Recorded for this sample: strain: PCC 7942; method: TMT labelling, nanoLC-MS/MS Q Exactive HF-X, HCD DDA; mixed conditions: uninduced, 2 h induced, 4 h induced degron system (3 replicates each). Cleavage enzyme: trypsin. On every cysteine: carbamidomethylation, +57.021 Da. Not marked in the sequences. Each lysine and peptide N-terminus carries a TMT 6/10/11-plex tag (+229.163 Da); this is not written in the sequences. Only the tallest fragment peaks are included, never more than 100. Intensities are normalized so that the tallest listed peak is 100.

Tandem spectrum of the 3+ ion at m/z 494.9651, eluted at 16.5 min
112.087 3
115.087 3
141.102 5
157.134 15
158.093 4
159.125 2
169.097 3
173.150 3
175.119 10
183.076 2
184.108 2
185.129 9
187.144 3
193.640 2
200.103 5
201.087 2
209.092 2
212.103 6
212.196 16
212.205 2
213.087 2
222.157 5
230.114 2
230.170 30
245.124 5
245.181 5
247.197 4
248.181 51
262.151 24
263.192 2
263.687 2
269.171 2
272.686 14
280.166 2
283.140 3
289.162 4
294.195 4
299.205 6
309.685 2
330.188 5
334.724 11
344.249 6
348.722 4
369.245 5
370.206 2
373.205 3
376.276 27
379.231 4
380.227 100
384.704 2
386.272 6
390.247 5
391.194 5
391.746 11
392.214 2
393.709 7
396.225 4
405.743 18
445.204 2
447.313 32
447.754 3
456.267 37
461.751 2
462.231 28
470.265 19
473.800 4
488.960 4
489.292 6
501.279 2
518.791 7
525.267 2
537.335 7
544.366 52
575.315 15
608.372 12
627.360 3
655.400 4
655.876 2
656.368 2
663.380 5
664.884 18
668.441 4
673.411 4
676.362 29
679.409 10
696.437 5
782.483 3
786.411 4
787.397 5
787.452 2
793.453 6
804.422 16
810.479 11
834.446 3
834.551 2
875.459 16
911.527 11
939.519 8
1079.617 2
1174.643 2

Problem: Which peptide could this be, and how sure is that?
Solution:
#1 RPAAANEPAK [0.99]

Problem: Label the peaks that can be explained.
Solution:
544.37 y3+
456.27 y7-H2O++
447.31 y2+
230.17 intact tag
376.28 y1+
470.27 b7++
405.74 b6++
272.69 y3++
608.37 b4-NH3+
911.53 a7+
810.48 b6+
679.41 b5-NH3+
939.52 b7+
518.79 b8++
537.34 b3-NH3+
793.45 b6-NH3+
386.27 b1+
489.29 prec-NH3+++
696.44 b5+
348.72 b5++
673.41 y4+
488.96 prec-H2O+++
655.40 y4-H2O+
668.44 a5+
782.48 a6+
112.09 imm R-NH3
787.45 y5+
461.75 b7-NH3++
193.64 b1++
269.17 b3-NH3++

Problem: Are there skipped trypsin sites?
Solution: No, none.

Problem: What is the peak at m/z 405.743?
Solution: What appears at m/z 405.743 is b6++, namely the first 6 residues (RPAAAN), charge 2+.